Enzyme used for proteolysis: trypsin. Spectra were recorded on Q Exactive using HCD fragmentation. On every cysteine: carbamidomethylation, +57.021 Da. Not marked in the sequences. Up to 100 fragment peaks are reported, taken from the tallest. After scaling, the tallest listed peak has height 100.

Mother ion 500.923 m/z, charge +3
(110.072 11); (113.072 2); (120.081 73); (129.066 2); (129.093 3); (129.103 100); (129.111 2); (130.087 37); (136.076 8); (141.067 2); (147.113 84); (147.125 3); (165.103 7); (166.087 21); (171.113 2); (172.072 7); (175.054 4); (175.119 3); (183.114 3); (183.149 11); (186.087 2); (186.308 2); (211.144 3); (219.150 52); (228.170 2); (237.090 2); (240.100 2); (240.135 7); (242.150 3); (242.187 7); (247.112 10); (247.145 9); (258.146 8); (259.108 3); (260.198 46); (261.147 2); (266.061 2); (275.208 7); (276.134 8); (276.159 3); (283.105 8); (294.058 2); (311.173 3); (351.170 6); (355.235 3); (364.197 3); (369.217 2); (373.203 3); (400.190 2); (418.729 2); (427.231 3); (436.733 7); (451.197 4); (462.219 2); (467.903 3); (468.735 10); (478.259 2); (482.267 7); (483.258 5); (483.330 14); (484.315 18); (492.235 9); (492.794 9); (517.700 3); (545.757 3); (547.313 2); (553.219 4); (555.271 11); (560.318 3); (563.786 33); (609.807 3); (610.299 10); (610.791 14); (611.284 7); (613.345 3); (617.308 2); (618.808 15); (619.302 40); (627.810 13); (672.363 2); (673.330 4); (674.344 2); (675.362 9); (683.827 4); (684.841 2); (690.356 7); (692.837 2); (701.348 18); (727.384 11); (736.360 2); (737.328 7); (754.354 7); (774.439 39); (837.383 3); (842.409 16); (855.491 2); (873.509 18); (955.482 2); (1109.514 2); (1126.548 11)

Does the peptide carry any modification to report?
The answer is no.

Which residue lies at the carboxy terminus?
Lysine, symbol K.

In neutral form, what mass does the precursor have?
First m/z − 1.00728, then × 3: 1499.747 Da.

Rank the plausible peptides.
VFQGNLDNNSHKK [99%]

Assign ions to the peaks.
immonium H at 110.072, immonium F at 120.081, y(1)-H2O+ at 129.103, y(1)-NH3+ at 130.087, y(1)+ at 147.113, int(GN) at 172.072, int(QG) at 186.087, a(2)+ at 219.150, b(2)+ at 247.145, y(2)+ at 275.208, int(FQ) at 276.134, y(6)++ at 364.197, y(12)+++ at 467.903, y(8)++ at 478.259, y(4)-NH3+ at 482.267, y(10)-NH3++ at 555.271, y(10)++ at 563.786, y(5)+ at 613.345, y(11)-H2O++ at 618.808, y(11)-NH3++ at 619.302, y(11)++ at 627.810, y(12)-NH3++ at 692.837, y(12)++ at 701.348, y(6)+ at 727.384, y(7)+ at 842.409, y(8)+ at 955.482, y(10)-NH3+ at 1109.514, y(10)+ at 1126.548